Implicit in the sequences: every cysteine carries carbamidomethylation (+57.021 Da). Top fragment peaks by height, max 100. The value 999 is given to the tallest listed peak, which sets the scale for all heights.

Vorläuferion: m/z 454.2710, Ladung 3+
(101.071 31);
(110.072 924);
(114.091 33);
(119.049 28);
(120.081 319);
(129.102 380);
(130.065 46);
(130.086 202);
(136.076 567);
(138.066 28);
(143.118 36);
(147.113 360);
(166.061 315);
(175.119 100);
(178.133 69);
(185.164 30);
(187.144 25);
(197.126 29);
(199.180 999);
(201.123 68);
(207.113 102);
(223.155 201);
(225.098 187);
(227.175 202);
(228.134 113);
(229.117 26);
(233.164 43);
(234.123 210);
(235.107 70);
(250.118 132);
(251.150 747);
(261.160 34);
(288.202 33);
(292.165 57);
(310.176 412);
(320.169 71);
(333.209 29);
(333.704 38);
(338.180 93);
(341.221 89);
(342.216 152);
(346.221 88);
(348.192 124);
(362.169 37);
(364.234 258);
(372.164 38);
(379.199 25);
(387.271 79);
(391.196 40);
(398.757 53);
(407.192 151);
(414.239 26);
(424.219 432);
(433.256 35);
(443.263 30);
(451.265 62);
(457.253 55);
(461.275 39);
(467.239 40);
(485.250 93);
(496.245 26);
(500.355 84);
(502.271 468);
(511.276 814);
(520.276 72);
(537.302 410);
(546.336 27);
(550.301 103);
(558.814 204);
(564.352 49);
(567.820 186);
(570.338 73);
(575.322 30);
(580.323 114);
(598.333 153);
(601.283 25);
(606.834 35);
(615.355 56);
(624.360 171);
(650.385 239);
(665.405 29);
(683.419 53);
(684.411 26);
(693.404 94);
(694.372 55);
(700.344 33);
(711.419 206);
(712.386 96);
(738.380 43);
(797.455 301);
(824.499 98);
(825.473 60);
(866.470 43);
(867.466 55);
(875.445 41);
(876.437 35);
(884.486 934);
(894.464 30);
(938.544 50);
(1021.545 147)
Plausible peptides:
1) LLLHSFLLNYK	0.99
Modifications: none
Molecular formula: C67H105N15O15
Calculated monoisotopic mass: 1359.7915 Da
Bonds covered: 10 of 10
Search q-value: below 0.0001
Protein match: Aminopeptidase Q (Lvrn, Q2KHK3)
Measured neutral mass: 1359.791 Da
Order not shown by the fragments: none
Peak identities: immonium H = 110.072; immonium F = 120.081; y1-H2O = 129.102; y1-NH3 = 130.086; immonium Y = 136.076; y1 = 147.113; a2 = 199.180; internal SF-CO = 207.113; internal LH-CO = 223.155; internal HS = 225.098; b2 = 227.175; internal LN = 228.134; internal FL-CO = 233.164; internal SF = 235.107; internal LH = 251.150; internal FL = 261.160; y2-H2O = 292.165; y2 = 310.176; internal LHS-H2O = 320.169; internal LHS = 338.180; internal LLN = 341.221; internal SFL = 348.192; internal LLH = 364.234; internal HSF = 372.164; internal LNY = 391.196; y3-NH3 = 407.192; y3 = 424.219; internal LLHS = 451.265; internal SFLL = 461.275; internal LHSF = 485.250; y8-H2O 2+ = 502.271; y8 2+ = 511.276; y4-NH3 = 520.276; y4 = 537.302; b5-H2O = 546.336; y9-H2O 2+ = 558.814; b5 = 564.352; y9 2+ = 567.820; y10-H2O 2+ = 615.355; y10 2+ = 624.360; y5 = 650.385; a6 = 683.419; b6-H2O = 693.404; b6 = 711.419; y6 = 797.455; b7 = 824.499; y7-H2O = 866.470; y7-NH3 = 867.466; y7 = 884.486; y8 = 1021.545

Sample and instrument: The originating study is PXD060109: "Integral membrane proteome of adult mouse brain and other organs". In terms of species, the sample is from Mus musculus. Conditions of this sample: genotype: wild type; material: skeletal muscle; extract: integral membrane fraction (carbonate-extracted); time: adult. The peptides result from digestion with trypsin.